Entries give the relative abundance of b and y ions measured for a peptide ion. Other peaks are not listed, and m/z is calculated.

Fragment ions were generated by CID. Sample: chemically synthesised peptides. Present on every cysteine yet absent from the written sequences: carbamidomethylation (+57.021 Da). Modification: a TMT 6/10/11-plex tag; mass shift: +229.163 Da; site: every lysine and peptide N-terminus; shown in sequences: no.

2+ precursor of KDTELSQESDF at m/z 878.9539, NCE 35
523.318[10] <b5++> / 566.834[8] <b6++> / 587.428[5] <b1> / 625.246[2] <y5> / 630.864[25] <b7++> / 695.385[58] <b8++> / 702.455[23] <b2> / 712.278[2] <y6> /
738.901[25] <b9++> / 796.414[100] <b10++> / 803.503[2] <b3> / 825.362[3] <y7> / 932.545[11] <b4> / 1045.629[12] <b5> / 1055.453[2] <y9> / 1132.661[6] <b6> /
1260.720[4] <b7> / 1389.763[2] <b8>

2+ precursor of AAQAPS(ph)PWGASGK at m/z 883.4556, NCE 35
301.207[1] <b1> / 372.244[1] <b2> / 376.276[4] <y1> / 433.297[2] <y2> / 500.303[7] <b3> / 520.329[2] <y3> / 571.340[12] <b4> / 591.366[1] <y4> /
648.388[2] <y5> / 834.467[100] <y6> / 835.391[53] <b6> / 931.520[15] <y7> / 932.444[5] <b7> / 1098.518[3] <y8> / 1118.523[1] <b8> / 1195.571[5] <y9> /
1246.582[1] <b10> / 1390.635[2] <b12>

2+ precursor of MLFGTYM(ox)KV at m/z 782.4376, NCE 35
361.211[100] <b1> / 474.295[100] <b2> / 621.363[100] <b3> / 723.898[100] <b8++> / 943.512[100] <y6> / 1090.580[100] <y7>